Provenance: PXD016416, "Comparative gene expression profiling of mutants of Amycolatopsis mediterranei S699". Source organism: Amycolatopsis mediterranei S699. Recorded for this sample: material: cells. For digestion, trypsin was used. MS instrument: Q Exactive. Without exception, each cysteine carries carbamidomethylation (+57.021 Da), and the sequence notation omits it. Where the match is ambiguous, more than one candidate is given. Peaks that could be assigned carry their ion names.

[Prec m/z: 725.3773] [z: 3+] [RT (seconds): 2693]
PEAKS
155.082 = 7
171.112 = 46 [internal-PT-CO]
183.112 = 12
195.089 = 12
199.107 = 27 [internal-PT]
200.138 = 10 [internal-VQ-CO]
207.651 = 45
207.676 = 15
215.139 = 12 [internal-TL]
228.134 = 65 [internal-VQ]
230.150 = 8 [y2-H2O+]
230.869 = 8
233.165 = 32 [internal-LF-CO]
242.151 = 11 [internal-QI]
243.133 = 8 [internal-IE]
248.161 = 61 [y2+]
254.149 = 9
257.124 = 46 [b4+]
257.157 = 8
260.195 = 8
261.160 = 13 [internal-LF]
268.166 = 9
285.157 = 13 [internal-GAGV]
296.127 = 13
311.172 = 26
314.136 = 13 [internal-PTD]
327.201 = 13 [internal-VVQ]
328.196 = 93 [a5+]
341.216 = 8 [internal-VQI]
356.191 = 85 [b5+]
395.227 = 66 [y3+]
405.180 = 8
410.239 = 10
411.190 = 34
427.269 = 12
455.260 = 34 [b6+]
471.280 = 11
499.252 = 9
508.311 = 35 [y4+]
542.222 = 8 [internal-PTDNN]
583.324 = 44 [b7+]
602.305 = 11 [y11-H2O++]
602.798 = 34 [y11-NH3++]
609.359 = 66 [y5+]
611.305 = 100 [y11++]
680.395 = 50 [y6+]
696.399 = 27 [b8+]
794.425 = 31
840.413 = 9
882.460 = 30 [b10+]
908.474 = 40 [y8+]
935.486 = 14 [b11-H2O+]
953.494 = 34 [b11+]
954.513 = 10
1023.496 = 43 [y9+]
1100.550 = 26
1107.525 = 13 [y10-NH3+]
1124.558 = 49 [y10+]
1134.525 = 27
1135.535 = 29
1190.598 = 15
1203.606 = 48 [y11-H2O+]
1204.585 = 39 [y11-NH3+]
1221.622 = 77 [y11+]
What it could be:
#1 AGAGVVQIEGAPTDNNATLFTK (99%)
PTMs: none | Chemical formula: C94H152N26O33 | Precursor mass error: +3.9 ppm | Share of listed intensity explained: 78% | Protein: Sugar ABC transporter periplasmic protein (RAM_13120, A0A9R0U7X1) | Residues: 174-195 | Organism: Amycolatopsis mediterranei | Observed mass: 2173.110 Da